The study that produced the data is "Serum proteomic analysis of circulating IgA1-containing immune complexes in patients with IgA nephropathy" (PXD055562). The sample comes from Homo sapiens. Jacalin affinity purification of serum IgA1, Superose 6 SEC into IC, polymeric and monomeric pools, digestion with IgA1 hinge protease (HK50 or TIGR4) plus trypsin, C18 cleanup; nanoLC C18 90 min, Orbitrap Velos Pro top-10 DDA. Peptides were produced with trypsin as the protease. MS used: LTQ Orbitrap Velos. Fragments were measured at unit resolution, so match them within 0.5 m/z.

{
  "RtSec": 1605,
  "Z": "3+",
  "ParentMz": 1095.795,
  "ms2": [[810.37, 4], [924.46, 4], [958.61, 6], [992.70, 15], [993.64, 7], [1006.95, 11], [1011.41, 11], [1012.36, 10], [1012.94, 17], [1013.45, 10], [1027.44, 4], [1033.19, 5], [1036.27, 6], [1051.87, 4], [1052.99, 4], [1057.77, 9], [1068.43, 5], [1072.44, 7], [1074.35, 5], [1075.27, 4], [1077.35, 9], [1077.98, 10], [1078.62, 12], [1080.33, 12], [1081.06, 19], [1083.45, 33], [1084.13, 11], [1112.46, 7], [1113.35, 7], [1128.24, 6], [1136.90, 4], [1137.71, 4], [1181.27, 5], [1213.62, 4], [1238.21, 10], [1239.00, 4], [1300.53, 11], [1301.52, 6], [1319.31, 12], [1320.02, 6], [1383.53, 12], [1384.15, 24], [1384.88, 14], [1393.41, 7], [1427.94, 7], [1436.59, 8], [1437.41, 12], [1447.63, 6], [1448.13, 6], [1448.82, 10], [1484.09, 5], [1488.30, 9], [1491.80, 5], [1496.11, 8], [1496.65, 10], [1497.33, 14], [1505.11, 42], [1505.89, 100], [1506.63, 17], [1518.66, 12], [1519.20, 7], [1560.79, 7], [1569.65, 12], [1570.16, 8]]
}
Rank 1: TFYSCTTEGRQDGHLWCSTTSNYEQDQK
Confidence: fairly confident, 90%
Molecular formula: C138H201N39O51S2
Calculated mass: 3284.3775 Da
Matched intensity: 34%
Cleavages seen: 13 of 27
Source protein: Fibronectin (FN1, P02751)
Taxon: Homo sapiens
Precursor neutral mass: 3284.363 Da
Order taken from the database: T1-F2, S4-C17
Peak labels: 1505.89 (b26 2+); 1384.88 (b24 2+); 1497.33 (b26-H2O 2+); 1437.41 (y25 2+); 1078.62 (b19-H2O 2+); 1011.41 (y8); 1300.53 (y11); 1448.82 (b25 2+); 1013.45 (y26 3+); 1570.16 (b27 2+); 1519.20 (y26 2+); 1112.46 (y9); 1301.52 (y11 iso1); 1320.02 (b23 2+); 924.46 (y7); 1213.62 (y10); 810.37 (y6)